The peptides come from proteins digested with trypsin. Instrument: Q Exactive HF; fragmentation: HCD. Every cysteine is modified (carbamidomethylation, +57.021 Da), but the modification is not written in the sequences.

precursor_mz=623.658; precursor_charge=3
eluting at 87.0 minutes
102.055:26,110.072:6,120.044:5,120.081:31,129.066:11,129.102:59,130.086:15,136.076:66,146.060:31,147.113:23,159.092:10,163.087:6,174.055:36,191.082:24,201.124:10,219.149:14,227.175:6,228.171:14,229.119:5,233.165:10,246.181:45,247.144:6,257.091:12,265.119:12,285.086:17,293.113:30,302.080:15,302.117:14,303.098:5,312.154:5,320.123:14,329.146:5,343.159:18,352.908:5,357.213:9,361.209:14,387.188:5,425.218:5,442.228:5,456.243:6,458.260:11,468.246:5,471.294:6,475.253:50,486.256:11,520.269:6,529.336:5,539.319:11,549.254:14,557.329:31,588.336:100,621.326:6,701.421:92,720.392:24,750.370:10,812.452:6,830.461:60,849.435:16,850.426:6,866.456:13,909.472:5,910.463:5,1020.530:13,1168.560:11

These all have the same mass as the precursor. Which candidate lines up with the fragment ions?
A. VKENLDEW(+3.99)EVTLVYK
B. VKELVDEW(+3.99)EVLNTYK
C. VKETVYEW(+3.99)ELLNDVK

Chosen: C (VKETVYEW(+3.99)ELLNDVK).

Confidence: 90%
Explained peaks: 588.336 -> y5; 701.421 -> y6; 136.076 -> imm. Y; 830.461 -> y7; 129.102 -> y1-H2O; 475.253 -> y4; 246.181 -> y2; 557.329 -> b5; 293.113 -> internal YE; 102.055 -> imm. E; 720.392 -> b6; 147.113 -> y1; 343.159 -> internal LND; 849.435 -> b7; 130.086 -> y1-NH3; 361.209 -> y3; 320.123 -> internal EW(+3.99); 228.171 -> b2; 1020.530 -> y8; 265.119 -> internal YE-CO; 458.260 -> b4; 539.319 -> b5-H2O; 1168.560 -> b9; 201.124 -> internal TV; 159.092 -> imm. W; 357.213 -> b3; 456.243 -> internal LLND; 227.175 -> internal LL; 812.452 -> y7-H2O; 329.146 -> internal NDV; 442.228 -> internal LNDV; 425.218 -> b7++; 529.336 -> a5